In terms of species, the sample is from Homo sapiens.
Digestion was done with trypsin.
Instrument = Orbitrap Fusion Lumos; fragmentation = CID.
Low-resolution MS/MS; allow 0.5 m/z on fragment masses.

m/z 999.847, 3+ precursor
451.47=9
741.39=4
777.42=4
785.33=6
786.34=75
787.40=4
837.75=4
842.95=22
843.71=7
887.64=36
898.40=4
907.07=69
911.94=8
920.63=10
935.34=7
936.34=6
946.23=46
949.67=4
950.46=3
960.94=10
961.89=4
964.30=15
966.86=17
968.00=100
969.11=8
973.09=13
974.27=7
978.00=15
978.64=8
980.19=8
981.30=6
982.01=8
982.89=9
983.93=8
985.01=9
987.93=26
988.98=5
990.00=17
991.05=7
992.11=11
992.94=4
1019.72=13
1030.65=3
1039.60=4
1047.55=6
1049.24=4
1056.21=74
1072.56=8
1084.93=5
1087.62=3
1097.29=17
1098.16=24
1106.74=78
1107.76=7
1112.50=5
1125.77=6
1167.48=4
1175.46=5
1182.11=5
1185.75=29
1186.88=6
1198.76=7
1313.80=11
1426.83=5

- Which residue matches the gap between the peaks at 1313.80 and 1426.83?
  Measured gap 113.03 versus residue mass 113.08: a match to leucine or isoleucine (L/I).

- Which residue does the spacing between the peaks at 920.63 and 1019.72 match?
  They sit 99.09 apart, and that matches valine (V) (residue mass 99.07).

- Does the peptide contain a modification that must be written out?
  Yes. To be listed: a TMTpro tag on the N-terminus, carbamidomethylation on C11, trioxidation on C21 and a TMTpro tag on K22.

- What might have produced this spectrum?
  * [TMTpro]-SNELGDVGVHC[Carbamidomethyl]VLQGLQTPSC[Trioxidation]K[TMTpro] - fairly confident

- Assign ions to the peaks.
  y1 (451.47) | b12^2 or y4 (786.34) | b13^2 (842.95) | y5 (887.64) | b14^2 (907.07) | y13^2 (911.94) | b6 (920.63) | y15^2 (990.00) | b16^2 (992.11) | b7 (1019.72) | y16-H2O^2 (1030.65) | y16^2 (1039.60) | b17^2 (1056.21) | y17^2 (1097.29) | b18^2 (1106.74) | y18^2 (1125.77) | y8 (1185.75) | y8 isotope (1186.88) | b20^2 (1198.76) | y9 (1313.80) | y10 (1426.83)

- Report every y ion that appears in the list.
  y1, y5, y8, y9, y10, y13, y15, y16, y17 and y18.